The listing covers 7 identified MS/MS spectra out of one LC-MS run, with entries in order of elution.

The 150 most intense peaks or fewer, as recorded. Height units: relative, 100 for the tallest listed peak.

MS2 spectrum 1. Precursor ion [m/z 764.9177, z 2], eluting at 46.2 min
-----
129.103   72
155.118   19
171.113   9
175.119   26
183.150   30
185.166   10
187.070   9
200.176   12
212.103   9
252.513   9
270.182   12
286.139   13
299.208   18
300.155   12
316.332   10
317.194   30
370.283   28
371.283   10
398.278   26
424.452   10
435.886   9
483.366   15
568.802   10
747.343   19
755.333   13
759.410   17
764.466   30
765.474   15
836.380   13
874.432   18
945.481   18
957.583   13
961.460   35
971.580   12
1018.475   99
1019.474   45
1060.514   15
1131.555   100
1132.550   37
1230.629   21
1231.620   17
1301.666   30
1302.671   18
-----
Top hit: KVAVIGGGNVAMDAAR - good
Backbone bonds with an ion: 7 of 15
What each peak is: y1 175.119, y3 317.194, y10 961.460, y11 1018.475, y12 1131.555, y13 1230.629, y14 1301.666, b3 299.208, b4 398.278, a2 200.176, a4 370.283, VA internal 171.113, DA internal 187.070, VAV internal 270.182, a4 M+1 371.283, y11 M+1 1019.474, y12 M+1 1132.550, y14 M+1 1302.671

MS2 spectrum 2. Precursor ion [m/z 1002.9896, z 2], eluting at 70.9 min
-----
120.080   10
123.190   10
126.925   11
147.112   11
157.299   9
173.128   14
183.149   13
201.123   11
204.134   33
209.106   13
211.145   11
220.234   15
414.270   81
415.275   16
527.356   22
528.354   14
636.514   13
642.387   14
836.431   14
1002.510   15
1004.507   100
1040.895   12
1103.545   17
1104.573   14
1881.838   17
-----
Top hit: SLENSGTNVTGTSDDLPIGK - good
Backbone bonds with an ion: 7 of 19
What each peak is: y1 147.112, y2 204.134, y4 414.270, y5 527.356, y6 642.387, y11 1103.545, b2 201.123, a2 173.128, LP-CO internal 183.149, LP internal 211.145, y4 M+1 415.275

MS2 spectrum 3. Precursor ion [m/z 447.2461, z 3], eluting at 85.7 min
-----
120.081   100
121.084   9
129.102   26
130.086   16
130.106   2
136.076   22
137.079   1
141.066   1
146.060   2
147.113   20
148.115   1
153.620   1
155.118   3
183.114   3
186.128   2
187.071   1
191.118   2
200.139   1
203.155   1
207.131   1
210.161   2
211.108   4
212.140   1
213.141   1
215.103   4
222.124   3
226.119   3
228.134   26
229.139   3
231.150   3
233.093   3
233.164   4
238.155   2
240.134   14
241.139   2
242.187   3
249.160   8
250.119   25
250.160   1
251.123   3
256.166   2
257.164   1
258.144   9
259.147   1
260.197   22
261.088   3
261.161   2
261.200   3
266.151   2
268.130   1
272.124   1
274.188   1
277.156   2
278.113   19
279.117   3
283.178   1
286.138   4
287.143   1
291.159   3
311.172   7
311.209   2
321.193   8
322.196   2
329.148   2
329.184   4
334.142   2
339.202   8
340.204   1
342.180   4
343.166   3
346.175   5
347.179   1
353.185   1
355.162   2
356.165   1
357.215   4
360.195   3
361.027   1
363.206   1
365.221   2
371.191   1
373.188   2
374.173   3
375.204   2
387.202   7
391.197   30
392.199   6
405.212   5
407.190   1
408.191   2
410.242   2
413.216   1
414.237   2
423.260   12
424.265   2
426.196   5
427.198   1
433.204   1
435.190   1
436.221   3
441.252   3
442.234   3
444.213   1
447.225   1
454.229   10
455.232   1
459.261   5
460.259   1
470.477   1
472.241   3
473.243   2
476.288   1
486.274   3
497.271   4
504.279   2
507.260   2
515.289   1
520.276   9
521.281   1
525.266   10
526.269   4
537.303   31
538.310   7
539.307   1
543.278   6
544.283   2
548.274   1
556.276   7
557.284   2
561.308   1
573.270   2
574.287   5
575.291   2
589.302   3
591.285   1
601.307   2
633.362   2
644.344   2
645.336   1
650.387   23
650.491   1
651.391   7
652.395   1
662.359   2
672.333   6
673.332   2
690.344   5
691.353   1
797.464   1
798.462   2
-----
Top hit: EKVDAFLNYIK - firm
Backbone bonds with an ion: 9 of 10
What each peak is: y1 147.113, y2 260.197, y3 423.260, y4 537.303, y5 650.387, b2 258.144, b3 357.215, b4 472.241, b5 543.278, b6 690.344, y1-H2O 129.102, y1-NH3 130.086, y2-H2O 242.187, y4-NH3 520.276, y5-NH3 633.362, b2-H2O 240.134, b3-H2O 339.202, b4-H2O 454.229, b5-H2O 525.266, b6-H2O 672.333, DA internal 187.071, LN-CO internal 200.139, VD internal 215.103, LN internal 228.134, FL-CO internal 233.164, YI-CO internal 249.160, NY-CO internal 250.119, FL internal 261.161, YI internal 277.156, NY internal 278.113, VDA internal 286.138, DAF internal 334.142, FLN internal 375.204, LNY internal 391.197, KVDA internal 414.237, VDAF internal 433.204, DAFL internal 447.225, LNYI internal 504.279, immonium F 120.081, immonium Y 136.076, immonium F M+1 121.084, y1-H2O M+1 130.106, immonium Y M+1 137.079, y1 M+1 148.115, LN internal M+1 229.139, b2-H2O M+1 241.139, YI-CO internal M+1 250.160, NY-CO internal M+1 251.123, b2 M+1 259.147, y2 M+1 261.200, NY internal M+1 279.117, VDA internal M+1 287.143, b3-H2O M+1 340.204, LNY internal M+1 392.199, y3 M+1 424.265, b4-H2O M+1 455.232, y4-NH3 M+1 521.281, b5-H2O M+1 526.269, y4 M+1 538.310, b5 M+1 544.283, y5 M+1 651.391, y5 M+2 652.395, b6-H2O M+1 673.332, b6 M+1 691.353

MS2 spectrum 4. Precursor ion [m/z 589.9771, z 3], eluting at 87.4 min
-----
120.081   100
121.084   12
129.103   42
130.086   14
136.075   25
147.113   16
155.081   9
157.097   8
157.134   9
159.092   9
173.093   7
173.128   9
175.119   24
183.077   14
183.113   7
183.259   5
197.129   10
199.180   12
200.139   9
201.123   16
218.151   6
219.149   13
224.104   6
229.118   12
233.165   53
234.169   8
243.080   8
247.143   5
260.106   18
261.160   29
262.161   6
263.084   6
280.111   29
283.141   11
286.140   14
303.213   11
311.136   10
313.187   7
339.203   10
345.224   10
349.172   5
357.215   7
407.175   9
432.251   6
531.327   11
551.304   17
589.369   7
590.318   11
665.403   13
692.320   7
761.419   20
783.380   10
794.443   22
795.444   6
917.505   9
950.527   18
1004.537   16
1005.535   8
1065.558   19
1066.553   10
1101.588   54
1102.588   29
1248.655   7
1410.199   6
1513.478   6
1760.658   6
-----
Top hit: IFVC[+57.0215]FPSGVTEVEKR - firm
Backbone bonds with an ion: 10 of 14
What each peak is: y1 175.119, y2 303.213, y3 432.251, y4 531.327, y6 761.419, y8 917.505, y9 1004.537, y10 1101.588, y10(2+) 551.304, y11 1248.655, b2 261.160, a2 233.165, GV-CO internal 129.103, GV internal 157.097, VT-CO internal 173.128, VT-H2O internal 183.113, VT internal 201.123, FV-CO internal 219.149, EV internal 229.118, FV internal 247.143, VC[+57.0215] internal 260.106, VEK-H2O internal 339.203, VEK internal 357.215, FVC[+57.0215] internal 407.175, immonium F 120.081, immonium F M+1 121.084, a2 M+1 234.169, b2 M+1 262.161, y9 M+1 1005.535, y10 M+1 1102.588

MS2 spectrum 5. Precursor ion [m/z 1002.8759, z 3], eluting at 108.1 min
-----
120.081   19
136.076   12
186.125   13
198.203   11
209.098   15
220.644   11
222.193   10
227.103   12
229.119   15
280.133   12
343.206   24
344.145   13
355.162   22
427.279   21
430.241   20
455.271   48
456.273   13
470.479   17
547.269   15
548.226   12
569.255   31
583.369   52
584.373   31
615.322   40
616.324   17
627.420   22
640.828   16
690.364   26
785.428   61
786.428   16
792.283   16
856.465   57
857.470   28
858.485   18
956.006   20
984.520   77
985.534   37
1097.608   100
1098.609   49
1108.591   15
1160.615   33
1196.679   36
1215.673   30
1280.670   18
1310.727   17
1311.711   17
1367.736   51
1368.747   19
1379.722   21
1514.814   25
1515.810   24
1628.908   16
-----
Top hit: RANVKPEQIDEVIFGNVIQAGLGQSPAR - good
Backbone bonds with an ion: 13 of 27
What each peak is: y3 343.206, y4 430.241, y6 615.322, y8 785.428, y9 856.465, y10 984.520, y11 1097.608, y12 1196.679, y13 1310.727, y14 1367.736, y15 1514.814, b11 1280.670, b11(2+) 640.828, b12 1379.722, b12(2+) 690.364, PE internal 227.103, ID internal 229.119, DEV internal 344.145, PEQ internal 355.162, immonium F 120.081, y6 M+1 616.324, y8 M+1 786.428, y9 M+1 857.470, y11 M+1 1098.609, y14 M+1 1368.747, y15 M+1 1515.810

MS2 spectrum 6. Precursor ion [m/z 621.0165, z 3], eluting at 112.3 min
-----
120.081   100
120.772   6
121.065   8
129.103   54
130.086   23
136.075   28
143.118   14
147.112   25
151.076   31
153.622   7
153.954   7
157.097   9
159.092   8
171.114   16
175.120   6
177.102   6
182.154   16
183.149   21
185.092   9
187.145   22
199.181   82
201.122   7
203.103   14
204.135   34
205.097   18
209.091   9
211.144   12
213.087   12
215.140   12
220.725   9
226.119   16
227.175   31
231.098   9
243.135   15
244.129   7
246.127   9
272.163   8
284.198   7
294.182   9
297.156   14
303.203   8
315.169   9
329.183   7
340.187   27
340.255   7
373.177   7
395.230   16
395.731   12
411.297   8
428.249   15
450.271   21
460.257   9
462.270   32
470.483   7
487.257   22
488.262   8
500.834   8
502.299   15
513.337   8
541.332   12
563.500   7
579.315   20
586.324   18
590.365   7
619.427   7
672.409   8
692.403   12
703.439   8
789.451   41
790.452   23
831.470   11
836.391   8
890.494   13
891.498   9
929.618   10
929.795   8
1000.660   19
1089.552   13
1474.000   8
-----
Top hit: LIGVSALSTETPLEFVGK - firm
Backbone bonds with an ion: 11 of 17
What each peak is: y1 147.112, y2 204.135, y3 303.203, y4 450.271, y5 579.315, y6 692.403, y7 789.451, y7(2+) 395.230, y8 890.494, b2 227.175, b3 284.198, b6 541.332, y1-H2O 129.103, y1-NH3 130.086, a2 199.181, a6 513.337, GVS-H2O internal 226.119, GVS internal 244.129, SAL internal 272.163, GVSA internal 315.169, PLE internal 340.187, PLEF internal 487.257, PLEFV internal 586.324, immonium F 120.081, y7(2+) M+1 395.731, PLEF internal M+1 488.262, y7 M+1 790.452, y8 M+1 891.498

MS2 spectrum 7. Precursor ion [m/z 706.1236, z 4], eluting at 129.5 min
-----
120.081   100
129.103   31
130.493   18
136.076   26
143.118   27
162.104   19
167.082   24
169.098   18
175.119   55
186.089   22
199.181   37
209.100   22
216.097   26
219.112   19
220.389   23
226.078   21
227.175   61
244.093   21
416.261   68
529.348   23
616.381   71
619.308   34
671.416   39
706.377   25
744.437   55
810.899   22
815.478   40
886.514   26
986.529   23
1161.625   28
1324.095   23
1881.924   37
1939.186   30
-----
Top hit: TNLTIKDFDLIEANEAFAAQSIAVAR - good
Backbone bonds with an ion: 10 of 25
What each peak is: y1 175.119, y4 416.261, y5 529.348, y6 616.381, y7 744.437, y8 815.478, y9 886.514, b2 216.097, b6 671.416, b10 1161.625, AN internal 186.089, LI-CO internal 199.181, AF internal 219.112, LI internal 227.175, NE internal 244.093, immonium F 120.081

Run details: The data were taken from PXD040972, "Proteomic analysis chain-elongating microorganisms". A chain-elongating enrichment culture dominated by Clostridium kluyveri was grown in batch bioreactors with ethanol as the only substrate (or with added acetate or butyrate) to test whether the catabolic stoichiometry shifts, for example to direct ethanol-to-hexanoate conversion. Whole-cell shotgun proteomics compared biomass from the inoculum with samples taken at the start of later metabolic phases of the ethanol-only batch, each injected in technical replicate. Sample conditions: organism: Clostridium kluyveri-dominated enrichment culture; material: cell pellet; medium: mineral medium. Cleavage enzyme: trypsin. Fragmentation by HCD; spectra measured on Q Exactive.